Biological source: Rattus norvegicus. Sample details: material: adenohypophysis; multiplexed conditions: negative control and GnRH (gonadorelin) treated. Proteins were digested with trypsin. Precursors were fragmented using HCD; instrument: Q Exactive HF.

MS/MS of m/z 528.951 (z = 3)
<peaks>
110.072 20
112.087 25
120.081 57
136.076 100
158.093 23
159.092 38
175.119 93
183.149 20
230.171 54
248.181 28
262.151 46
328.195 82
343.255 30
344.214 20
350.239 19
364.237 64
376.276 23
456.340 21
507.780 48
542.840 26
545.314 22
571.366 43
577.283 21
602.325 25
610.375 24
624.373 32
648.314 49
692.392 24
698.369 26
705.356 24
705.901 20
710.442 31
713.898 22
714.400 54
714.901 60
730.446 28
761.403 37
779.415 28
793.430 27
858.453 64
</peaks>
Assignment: (tmt)-NPQEWVEQAVR, high, 90%
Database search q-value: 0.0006 | Species: Rattus norvegicus | Measured neutral mass: 1583.831 Da
Peaks accounted for: {"175.119": "y1", "328.195": "y3-NH3", "230.171": "tag ion", "159.092": "Imm-W", "698.369": "b4", "602.325": "y5", "112.087": "Imm-R-NH3", "158.093": "y1-NH3", "344.214": "b1"}